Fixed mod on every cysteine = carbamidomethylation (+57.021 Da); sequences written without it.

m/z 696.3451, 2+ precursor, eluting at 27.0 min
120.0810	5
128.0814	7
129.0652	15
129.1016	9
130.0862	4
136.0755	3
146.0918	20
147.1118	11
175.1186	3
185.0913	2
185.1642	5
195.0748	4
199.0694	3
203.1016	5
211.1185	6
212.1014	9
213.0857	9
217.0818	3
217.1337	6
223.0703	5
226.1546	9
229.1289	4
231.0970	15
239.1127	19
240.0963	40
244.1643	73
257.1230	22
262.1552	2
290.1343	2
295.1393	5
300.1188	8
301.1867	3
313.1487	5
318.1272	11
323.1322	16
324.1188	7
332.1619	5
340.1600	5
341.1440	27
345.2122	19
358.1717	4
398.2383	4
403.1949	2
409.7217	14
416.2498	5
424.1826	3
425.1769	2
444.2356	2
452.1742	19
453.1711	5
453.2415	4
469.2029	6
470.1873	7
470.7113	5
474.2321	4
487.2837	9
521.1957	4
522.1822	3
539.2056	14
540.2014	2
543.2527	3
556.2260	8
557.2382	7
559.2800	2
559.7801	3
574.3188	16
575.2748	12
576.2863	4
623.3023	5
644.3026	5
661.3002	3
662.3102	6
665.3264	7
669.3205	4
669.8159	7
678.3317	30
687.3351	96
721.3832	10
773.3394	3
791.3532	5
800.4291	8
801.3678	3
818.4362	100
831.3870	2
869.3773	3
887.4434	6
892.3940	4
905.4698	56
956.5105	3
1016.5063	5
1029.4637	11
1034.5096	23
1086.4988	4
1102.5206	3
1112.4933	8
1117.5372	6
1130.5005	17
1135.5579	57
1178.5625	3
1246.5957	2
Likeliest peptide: QQTESPFSAATPK
Probability correct: 99%
Modified residues: none | Elemental formula: C60H94N16O22 | Calculated mass: 1390.6729 Da | Cleavages seen: 11 of 12 | Protein match: HoloCentric chromosome binding Protein (hcp-1, O76447) | Protein positions: 20-32 | Observed mass: 1390.676 Da | Residues whose order the peaks leave open: none
Identified fragments: [(120.0810, "imm F"), (129.1016, "y1-H2O"), (130.0862, "y1-NH3"), (147.1118, "y1"), (185.0913, "SP internal"), (199.0694, "ES-H2O internal"), (203.1016, "TE-CO internal"), (213.0857, "TE-H2O internal"), (217.0818, "ES internal"), (226.1546, "y2-H2O"), (229.1289, "a2"), (231.0970, "TE internal"), (239.1127, "b2-H2O"), (240.0963, "b2-NH3"), (244.1643, "y2"), (257.1230, "b2"), (300.1188, "TES-H2O internal"), (318.1272, "TES internal"), (340.1600, "b3-H2O"), (341.1440, "b3-NH3"), (345.2122, "y3"), (358.1717, "b3"), (398.2383, "y4-H2O"), (403.1949, "PFSA internal"), (409.7217, "y8^2"), (416.2498, "y4"), (444.2356, "y9-H2O^2"), (453.2415, "y9^2"), (469.2029, "b4-H2O"), (470.1873, "b4-NH3"), (474.2321, "PFSAA internal"), (487.2837, "y5"), (559.2800, "y11-H2O^2"), (559.7801, "y11-H2O^2+i"), (574.3188, "y6"), (623.3023, "y12-H2O^2"), (687.3351, "precursor-H2O^2"), (721.3832, "y7"), (800.4291, "y8-H2O"), (818.4362, "y8"), (905.4698, "y9"), (1016.5063, "y10-H2O"), (1029.4637, "b10-H2O"), (1034.5096, "y10"), (1117.5372, "y11-H2O"), (1130.5005, "b11-H2O"), (1135.5579, "y11"), (1246.5957, "y12-NH3")]

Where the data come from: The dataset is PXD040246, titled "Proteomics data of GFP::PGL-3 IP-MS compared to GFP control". Biological source: Caenorhabditis elegans. Sample details: material: embryos; treatment: heat stress (26 °C); extract: GFP-Trap immunoprecipitation. The protease here was trypsin. Run on Orbitrap Exploris 480, fragmented with HCD.